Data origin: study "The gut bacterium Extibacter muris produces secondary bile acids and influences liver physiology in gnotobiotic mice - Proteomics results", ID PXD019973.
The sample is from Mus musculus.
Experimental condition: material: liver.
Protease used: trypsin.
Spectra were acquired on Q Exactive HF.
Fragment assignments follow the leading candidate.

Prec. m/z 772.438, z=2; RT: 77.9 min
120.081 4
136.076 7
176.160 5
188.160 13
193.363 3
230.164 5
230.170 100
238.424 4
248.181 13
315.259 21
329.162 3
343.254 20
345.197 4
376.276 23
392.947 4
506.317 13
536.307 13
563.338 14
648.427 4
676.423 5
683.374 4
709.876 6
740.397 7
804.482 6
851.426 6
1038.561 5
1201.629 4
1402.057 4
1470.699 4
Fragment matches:
  376.276 y1
  536.307 y2
  683.374 y3
  740.397 y4
  1038.561 y7
  1201.629 y8
  343.254 b1
  506.317 b2
  563.338 b3
  676.423 b4
  804.482 b5
  851.426 y5-NH3
  315.259 a1
  648.427 a4
  120.081 immonium F
  136.076 immonium Y
  230.170 cleaved tag
Proposed sequence: (+229.16)-LYGIQGFC(+57.02)K(+229.16)
Estimated probability: 99%
Mods: a TMT 6/10/11-plex tag on the N-terminus, carbamidomethylation on C8 and a TMT 6/10/11-plex tag on K9
Matched intensity: 79%
Bonds covered: 8 of 8
From protein: GrpE protein homolog 1, mitochondrial (Grpel1, Q99LP6)
Protein's organism: Mus musculus